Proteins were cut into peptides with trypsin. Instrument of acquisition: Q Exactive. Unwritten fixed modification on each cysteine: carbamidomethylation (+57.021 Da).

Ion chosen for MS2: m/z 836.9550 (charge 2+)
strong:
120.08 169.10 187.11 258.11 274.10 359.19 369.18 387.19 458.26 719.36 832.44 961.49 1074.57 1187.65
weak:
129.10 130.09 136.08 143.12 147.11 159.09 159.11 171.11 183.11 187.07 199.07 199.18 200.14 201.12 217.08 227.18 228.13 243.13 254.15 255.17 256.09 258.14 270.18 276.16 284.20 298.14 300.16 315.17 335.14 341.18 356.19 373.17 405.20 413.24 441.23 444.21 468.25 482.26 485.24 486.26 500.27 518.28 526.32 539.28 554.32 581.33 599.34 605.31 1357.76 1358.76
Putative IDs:
1) VSEGLLLEINSLEEK: high
Molecular formula: C73H125N17O27 | Share of listed intensity explained: 78% | Bonds covered: 13 of 14 | Measured neutral mass: 1671.895 Da | Order taken from the database: V1-S2
Peak labels: 129.10 [y1-H2O], 130.09 [y1-NH3], 143.12 [int(GL-CO)], 147.11 [y1], 159.11 [a2], 169.10 [b2-H2O], 171.11 [int(GL)], 183.11 [int(SL-H2O)], 187.07 [int(EG)], 187.11 [b2], 199.07 [int(SE-H2O)], 199.18 [int(LL-CO)], 200.14 [int(IN-CO)], 201.12 [int(SL)], 217.08 [int(SE)], 227.18 [int(LL)], 228.13 [int(IN)], 243.13 [int(LE)], 256.09 [int(SEG-H2O)], 258.14 [y2-H2O], 274.10 [int(SEG)], 276.16 [y2], 284.20 [int(GLL)], 298.14 [b3-H2O], 300.16 [int(EGL)], 315.17 [int(INS)], 373.17 [b4], 387.19 [y3-H2O], 405.20 [y3], 413.24 [int(EGLL)], 444.21 [int(EINS)], 458.26 [a5], 468.25 [b5-H2O], 486.26 [b5], 500.27 [y4-H2O], 518.28 [y4], 581.33 [b6-H2O], 599.34 [b6], 605.31 [y5], 719.36 [y6], 832.44 [y7], 961.49 [y8], 1074.57 [y9], 1187.65 [y10], 1357.76 [y12], 1358.76 [y12 13C]